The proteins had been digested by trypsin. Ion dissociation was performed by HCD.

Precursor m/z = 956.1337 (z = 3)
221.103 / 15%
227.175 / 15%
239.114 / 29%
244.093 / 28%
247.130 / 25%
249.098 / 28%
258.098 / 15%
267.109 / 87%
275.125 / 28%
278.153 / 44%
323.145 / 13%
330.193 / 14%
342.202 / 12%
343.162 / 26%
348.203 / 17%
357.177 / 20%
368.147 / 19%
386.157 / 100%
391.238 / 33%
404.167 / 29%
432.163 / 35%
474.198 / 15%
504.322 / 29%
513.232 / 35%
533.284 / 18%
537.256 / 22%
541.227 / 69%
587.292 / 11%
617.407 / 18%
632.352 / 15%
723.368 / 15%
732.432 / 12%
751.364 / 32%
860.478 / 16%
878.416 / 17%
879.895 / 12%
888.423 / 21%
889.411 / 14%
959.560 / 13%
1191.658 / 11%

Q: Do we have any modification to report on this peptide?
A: Nope.

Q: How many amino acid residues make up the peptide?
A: 24 residues.

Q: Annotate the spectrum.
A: 278.15 y2 | 391.24 y3 | 504.32 y4 | 617.41 y5 | 732.43 y6 | 959.56 y8 | 1191.66 y10 | 267.11 b2 | 404.17 b3 | 541.23 b4 | 751.36 b6 | 888.42 b7 | 537.26 b9(2+) | 249.10 b2-H2O | 386.16 b3-H2O | 879.90 b15-H2O(2+) | 239.11 a2 | 513.23 a4 | 723.37 a6 | 227.18 int IL | 244.09 int QD | 247.13 int HH-CO | 275.13 int HH | 323.15 int HGQ | 342.20 int DIL | 343.16 int VQD | 348.20 int HPL | 357.18 int QDI | 533.28 int PLHGQ | 632.35 int PLHGQV

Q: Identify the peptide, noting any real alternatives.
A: {"HEHHPLHGQVMDEQTMVQDILLMK": 0.99}

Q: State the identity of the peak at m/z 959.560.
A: The peak at m/z 959.560 belongs to y8, i.e. the last 8 residues (VQDILLMK), charge 1+.

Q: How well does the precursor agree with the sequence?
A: A theoretical m/z of 956.1314 puts the error at +2.4 ppm.